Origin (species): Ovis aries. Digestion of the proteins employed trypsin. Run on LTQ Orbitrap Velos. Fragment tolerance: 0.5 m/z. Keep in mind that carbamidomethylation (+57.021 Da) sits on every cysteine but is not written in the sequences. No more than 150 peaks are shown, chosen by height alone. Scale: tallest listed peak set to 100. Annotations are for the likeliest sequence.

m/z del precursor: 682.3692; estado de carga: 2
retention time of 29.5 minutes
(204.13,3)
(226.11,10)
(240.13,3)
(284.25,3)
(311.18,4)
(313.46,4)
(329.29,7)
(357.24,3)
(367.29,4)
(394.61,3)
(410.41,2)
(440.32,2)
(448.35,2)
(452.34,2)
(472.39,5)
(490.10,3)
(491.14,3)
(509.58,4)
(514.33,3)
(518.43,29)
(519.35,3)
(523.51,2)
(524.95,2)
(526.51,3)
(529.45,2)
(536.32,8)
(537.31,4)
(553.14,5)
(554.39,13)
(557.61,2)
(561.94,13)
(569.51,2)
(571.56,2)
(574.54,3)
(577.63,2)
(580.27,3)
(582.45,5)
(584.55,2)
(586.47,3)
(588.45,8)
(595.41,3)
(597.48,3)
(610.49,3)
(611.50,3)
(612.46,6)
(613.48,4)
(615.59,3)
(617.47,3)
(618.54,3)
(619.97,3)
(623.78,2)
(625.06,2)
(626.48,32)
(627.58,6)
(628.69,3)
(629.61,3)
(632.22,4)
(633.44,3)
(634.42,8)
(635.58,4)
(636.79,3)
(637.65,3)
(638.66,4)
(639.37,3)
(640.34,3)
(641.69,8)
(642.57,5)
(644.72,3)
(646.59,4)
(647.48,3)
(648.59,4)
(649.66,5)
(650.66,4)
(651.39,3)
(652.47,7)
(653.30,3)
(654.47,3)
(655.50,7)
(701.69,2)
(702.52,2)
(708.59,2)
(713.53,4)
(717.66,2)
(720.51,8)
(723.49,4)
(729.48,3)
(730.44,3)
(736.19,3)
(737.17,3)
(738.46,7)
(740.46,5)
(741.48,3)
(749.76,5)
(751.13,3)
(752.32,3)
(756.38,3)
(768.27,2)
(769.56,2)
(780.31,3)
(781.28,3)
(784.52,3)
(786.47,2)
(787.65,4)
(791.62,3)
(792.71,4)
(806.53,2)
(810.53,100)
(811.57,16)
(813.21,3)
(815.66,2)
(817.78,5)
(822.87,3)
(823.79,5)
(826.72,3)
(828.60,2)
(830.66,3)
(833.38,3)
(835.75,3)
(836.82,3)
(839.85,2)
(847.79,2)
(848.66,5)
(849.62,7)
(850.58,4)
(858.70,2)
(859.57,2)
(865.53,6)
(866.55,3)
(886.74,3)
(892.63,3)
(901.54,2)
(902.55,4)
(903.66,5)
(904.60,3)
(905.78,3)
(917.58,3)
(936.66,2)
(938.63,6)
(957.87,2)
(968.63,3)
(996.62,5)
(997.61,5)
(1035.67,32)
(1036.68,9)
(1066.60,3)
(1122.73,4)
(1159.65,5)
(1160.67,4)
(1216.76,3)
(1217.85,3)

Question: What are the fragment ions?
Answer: y4 (472.39), y5 (529.45), y6 (626.48), y7 (713.53), y8 (810.53), y9 (938.63), y10 (1035.67), y10++ (518.43), y11 (1122.73), y11++ (561.94), b4 (329.29), b6 (554.39), b7 (651.39), b8 (738.46), b10 (892.63), y12-H2O++ (588.45), b7-NH3 (634.42), b8-H2O (720.51), y6 13C (627.58), b7-NH3 13C (635.58), y8 13C (811.57), y10 13C (1036.68)

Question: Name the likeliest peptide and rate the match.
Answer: VAASPQPSPGPSLR
ID confidence: firm